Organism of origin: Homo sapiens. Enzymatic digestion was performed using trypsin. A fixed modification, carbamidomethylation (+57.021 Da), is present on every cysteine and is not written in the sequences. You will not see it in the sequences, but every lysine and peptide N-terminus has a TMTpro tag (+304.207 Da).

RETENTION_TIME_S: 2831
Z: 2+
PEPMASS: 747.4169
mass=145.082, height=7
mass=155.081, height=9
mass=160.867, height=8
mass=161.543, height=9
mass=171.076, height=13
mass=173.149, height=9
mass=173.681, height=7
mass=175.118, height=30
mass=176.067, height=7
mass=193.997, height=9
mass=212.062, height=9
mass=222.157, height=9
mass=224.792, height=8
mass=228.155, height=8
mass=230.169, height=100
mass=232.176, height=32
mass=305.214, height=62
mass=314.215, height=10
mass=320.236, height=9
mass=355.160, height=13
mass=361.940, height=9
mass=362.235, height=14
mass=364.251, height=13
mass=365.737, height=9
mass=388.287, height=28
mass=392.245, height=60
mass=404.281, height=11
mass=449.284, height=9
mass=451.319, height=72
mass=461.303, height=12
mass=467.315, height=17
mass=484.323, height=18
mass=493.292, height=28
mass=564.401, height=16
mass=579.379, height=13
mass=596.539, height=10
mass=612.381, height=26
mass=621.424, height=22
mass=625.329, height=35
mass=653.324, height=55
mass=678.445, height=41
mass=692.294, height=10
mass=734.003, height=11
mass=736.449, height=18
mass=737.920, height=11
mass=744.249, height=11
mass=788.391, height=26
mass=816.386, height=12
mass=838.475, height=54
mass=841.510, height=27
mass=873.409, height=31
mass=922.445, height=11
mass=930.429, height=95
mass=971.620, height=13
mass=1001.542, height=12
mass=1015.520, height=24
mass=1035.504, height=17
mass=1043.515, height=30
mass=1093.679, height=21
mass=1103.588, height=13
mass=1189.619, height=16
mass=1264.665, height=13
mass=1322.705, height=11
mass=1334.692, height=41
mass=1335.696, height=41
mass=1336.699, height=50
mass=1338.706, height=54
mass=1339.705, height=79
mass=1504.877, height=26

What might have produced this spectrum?
STCYGGIK, very high, 99%

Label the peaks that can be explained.
* 305.214 = tag ion
* 364.251 = a1
* 392.245 = b1
* 451.319 = y1
* 493.292 = b2
* 564.401 = y2
* 621.424 = y3
* 625.329 = a3
* 653.324 = b3
* 678.445 = y4
* 788.391 = a4
* 816.386 = b4
* 841.510 = y5
* 873.409 = b5
* 930.429 = b6
* 1001.542 = y6
* 1015.520 = a7
* 1043.515 = b7

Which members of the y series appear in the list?
y1, y2, y3, y4, y5 and y6.

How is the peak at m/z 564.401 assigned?
The annotation at m/z 564.401 is y2, which stands for the last 2 residues (IK), charge 1+.